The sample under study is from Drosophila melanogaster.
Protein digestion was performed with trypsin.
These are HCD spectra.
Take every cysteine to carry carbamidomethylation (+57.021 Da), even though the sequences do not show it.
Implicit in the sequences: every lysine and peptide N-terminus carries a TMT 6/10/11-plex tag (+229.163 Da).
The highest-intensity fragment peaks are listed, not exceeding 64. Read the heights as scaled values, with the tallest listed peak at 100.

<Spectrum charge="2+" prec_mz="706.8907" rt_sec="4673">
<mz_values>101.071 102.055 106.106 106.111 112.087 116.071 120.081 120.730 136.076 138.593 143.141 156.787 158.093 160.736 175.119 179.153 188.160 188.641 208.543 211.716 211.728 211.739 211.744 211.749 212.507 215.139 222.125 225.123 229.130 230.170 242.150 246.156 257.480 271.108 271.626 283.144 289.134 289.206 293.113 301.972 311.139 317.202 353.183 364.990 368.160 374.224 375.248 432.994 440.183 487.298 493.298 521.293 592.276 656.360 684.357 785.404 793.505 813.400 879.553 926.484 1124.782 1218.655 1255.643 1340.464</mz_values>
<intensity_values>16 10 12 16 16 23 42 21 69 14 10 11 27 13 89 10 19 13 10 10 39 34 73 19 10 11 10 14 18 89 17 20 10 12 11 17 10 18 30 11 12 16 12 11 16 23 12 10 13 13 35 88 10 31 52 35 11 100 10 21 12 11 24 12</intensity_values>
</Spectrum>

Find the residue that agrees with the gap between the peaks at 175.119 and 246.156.
The gap comes to 71.037. The residue that fits is alanine (A), residue mass 71.037.

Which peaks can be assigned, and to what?
b5 (813.400), y1 (175.119), cleaved tag (230.170), b3 (521.293), immonium Y (136.076), b4 (684.357), immonium F (120.081), a3 (493.298), a5 (785.404), a4 (656.360), internal-YE (293.113), y1-NH3 (158.093), b2 (374.224), b6 (926.484), y2 (246.156), y2-NH3 (229.130), a1 (289.206), internal-LQ (242.150), internal-FY-CO (283.144), immonium R-NH3 (112.087), immonium Q (101.071), b1 (317.202), internal-GFY (368.160), y4 (487.298), internal-FYE (440.183), internal-FY (311.139), immonium E (102.055)

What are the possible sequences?
SGFYELQLAR (prob. 99%)

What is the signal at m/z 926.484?
At m/z 926.484: b6, corresponding to the first 6 residues (SGFYEL), charge 1+.

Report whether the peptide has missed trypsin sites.
None present.

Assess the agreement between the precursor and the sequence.
Theoretical m/z = 706.8904, thus error = +0.4 ppm.

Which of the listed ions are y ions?
y1, y2 and y4.